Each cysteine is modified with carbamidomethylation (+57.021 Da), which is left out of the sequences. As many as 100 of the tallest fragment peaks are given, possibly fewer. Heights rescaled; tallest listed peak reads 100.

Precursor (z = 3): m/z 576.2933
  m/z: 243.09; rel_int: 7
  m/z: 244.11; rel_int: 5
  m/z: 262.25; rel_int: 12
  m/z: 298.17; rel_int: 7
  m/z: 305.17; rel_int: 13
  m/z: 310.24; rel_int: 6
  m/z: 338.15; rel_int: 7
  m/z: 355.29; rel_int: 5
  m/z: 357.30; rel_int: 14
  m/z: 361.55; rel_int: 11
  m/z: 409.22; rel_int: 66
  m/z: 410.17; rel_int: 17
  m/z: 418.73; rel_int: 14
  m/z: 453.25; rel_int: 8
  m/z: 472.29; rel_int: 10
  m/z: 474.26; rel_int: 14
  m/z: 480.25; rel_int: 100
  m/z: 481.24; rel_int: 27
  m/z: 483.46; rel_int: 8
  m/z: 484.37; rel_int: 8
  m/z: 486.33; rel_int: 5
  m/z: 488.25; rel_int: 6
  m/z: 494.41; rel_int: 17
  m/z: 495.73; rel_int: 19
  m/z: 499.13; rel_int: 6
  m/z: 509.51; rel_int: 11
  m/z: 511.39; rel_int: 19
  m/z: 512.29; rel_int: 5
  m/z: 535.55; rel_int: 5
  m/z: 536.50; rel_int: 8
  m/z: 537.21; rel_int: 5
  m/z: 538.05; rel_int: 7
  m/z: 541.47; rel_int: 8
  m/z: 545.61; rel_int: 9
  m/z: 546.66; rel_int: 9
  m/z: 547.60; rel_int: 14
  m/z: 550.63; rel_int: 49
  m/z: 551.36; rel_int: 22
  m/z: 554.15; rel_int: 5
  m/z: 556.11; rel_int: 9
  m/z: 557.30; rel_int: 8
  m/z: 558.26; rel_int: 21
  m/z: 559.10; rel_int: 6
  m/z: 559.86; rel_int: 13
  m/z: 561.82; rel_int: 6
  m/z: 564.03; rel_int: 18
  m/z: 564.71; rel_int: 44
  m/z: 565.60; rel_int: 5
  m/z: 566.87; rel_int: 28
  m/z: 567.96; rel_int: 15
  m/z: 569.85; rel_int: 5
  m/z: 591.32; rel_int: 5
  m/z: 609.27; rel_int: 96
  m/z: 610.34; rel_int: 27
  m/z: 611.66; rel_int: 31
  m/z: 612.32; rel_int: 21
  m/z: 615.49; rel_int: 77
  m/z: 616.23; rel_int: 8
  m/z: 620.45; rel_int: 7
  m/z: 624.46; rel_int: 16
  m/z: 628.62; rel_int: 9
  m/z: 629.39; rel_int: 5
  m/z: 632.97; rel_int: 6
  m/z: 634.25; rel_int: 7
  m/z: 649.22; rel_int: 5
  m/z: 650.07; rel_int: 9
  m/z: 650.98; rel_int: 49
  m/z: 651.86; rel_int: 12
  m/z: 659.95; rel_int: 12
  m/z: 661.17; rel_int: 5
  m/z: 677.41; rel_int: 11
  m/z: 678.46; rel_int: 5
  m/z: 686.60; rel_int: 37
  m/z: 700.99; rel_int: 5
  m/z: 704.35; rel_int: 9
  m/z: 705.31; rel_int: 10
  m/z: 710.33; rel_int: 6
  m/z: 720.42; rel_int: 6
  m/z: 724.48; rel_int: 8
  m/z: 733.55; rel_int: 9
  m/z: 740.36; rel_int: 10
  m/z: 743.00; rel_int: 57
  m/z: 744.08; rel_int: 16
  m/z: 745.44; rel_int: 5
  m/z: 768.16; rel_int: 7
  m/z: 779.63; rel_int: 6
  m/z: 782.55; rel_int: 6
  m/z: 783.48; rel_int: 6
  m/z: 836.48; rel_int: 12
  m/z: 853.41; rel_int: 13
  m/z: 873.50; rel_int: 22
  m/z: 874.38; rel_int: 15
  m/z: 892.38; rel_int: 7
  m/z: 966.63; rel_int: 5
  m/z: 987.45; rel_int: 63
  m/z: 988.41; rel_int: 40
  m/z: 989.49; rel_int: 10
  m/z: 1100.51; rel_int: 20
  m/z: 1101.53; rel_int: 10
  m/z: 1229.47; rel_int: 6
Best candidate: ELIDKYEGGLEAFSR (prob. 0.99)
Calculated monoisotopic mass: 1725.8574 Da
Precursor error: +0.4 ppm
Intensity explained: 51%
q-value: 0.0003
Species: Ceratopteris richardii
Precursor neutral mass: 1725.858 Da
Interpreted peaks: b2 at 243.09 | y2 at 262.25 | y5++ at 305.17 | b3-H2O at 338.15 | y3 at 409.22 | y3 13C at 410.17 | y8++ at 418.73 | b4-H2O at 453.25 | y4 at 480.25 | y4 13C at 481.24 | y9++ at 483.46 | b9-H2O++ at 494.41 | y13+++ at 495.73 | b10++ at 559.86 | y10++ at 564.71 | y5-H2O at 591.32 | y5 at 609.27 | y5 13C at 610.34 | b11-H2O++ at 615.49 | b11++ at 624.46 | b12-H2O++ at 650.98 | b12++ at 659.95 | y12++ at 686.60 | y6-H2O at 704.35 | y6-NH3 at 705.31 | b13-H2O++ at 724.48 | b13++ at 733.55 | y13++ at 743.00 | b6-NH3 at 745.44 | y8 at 836.48 | b10-H2O at 1100.51 | b10-H2O 13C at 1101.53

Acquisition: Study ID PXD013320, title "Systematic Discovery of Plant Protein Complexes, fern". Sample organism: Ceratopteris richardii. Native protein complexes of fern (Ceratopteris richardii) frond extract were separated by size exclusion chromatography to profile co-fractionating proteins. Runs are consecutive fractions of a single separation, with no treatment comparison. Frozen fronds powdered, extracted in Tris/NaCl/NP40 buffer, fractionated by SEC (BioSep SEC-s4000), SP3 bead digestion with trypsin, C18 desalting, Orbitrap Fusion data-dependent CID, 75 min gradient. Recorded for this sample: run type: fraction series; material: frond extract; extract: native extract, size exclusion chromatography. Digested with trypsin. Data were collected on Orbitrap Fusion. MS2 resolution: low (0.5 m/z tolerance).